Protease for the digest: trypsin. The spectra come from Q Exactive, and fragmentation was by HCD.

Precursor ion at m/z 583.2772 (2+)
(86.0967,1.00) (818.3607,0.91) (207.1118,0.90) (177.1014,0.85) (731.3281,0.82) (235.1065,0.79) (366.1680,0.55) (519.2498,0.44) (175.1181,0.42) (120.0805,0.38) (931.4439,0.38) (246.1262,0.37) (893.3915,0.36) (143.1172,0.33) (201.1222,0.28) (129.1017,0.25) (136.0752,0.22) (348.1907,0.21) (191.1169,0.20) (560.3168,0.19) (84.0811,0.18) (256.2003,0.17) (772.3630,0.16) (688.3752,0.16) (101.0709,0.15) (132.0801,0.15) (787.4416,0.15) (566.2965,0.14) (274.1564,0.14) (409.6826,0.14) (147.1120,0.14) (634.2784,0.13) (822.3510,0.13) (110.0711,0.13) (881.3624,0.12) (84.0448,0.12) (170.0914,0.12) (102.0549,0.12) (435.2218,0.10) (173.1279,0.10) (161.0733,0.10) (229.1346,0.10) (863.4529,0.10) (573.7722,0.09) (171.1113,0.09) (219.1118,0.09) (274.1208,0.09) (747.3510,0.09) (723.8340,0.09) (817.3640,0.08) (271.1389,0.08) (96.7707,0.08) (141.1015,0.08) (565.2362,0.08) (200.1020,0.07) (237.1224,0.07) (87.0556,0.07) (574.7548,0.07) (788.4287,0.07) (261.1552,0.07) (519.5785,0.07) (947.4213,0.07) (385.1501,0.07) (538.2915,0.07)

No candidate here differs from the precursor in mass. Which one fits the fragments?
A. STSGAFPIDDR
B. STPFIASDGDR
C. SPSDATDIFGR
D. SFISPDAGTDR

D
b and y ions matched: 1 for A, 1 for B, 1 for C and 11 for D.

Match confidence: almost certain
Matched peaks:
86.0967  Imm-L/I
120.0805  Imm-F
173.1279  internal IS-CO
175.1181  y1+
201.1222  internal IS
207.1118  a2+
235.1065  b2+
348.1907  b3+
366.1680  y7++
409.6826  y8++
435.2218  b4+
519.2498  y5+
634.2784  y6+
731.3281  y7+
818.3607  y8+
931.4439  y9+